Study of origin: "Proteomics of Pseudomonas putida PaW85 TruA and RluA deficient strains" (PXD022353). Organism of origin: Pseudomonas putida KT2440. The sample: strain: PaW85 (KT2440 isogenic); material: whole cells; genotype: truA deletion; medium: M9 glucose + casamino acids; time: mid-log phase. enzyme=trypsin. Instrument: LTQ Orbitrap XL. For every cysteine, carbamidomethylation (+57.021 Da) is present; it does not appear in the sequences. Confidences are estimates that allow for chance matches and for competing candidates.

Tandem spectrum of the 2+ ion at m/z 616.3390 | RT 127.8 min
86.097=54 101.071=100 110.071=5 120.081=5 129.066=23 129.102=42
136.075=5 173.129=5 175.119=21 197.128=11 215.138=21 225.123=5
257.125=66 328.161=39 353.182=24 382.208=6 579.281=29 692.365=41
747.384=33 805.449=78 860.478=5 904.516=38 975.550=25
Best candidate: AGQAVLITEAMK (99%)
Modified residues: none; Formula: C53H94N14O17S; Error: -0.6 ppm; Bond coverage: 6 of 11; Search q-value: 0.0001; Species: Pseudomonas putida; Observed mass: 1230.663 Da; Order not shown by the fragments: A1-G2, T8-K12
Peak identities: {"imm L/I": 86.097, "a2": 101.071, "b2": 129.066, "y1-H2O": 129.102, "internal IT-H2O": 197.128, "internal IT": 215.138, "b3": 257.125, "b4": 328.161, "y5": 579.281, "y6": 692.365, "y7": 805.449, "y8": 904.516, "y9": 975.550}